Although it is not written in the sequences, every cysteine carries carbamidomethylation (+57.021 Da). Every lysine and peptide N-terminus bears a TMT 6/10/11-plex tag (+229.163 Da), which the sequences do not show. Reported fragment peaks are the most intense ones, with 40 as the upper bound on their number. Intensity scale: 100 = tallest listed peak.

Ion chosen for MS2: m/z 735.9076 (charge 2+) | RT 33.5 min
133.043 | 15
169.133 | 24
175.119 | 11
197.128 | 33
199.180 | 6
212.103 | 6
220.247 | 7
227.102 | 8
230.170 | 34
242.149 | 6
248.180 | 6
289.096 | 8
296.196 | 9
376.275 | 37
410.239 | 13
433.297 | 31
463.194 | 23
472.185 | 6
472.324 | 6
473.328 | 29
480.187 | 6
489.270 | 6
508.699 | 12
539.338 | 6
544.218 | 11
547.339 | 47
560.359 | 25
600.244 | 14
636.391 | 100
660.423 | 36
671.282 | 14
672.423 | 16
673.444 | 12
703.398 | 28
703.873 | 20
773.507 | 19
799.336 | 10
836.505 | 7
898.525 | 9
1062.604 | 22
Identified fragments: 175.119 [y1 +R], 472.324 [y4 +IIA], 489.270 [b2 +MQ], 230.170 [tag ion]
ID: MQHFPEIIAR
Match confidence: fairly confident
Close rivals: n/a
Formula: C64[13C]4H108N17[15N]O16S; Theoretical neutral mass: 1469.8016 Da; Cleavages seen: 3 of 9

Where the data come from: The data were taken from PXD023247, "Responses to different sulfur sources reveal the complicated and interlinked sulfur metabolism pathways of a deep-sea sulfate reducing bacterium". Derived from Oceanidesulfovibrio marinus. Proteolysis was carried out with trypsin. Tandem mass spectra were obtained on Q Exactive Plus by means of HCD fragmentation.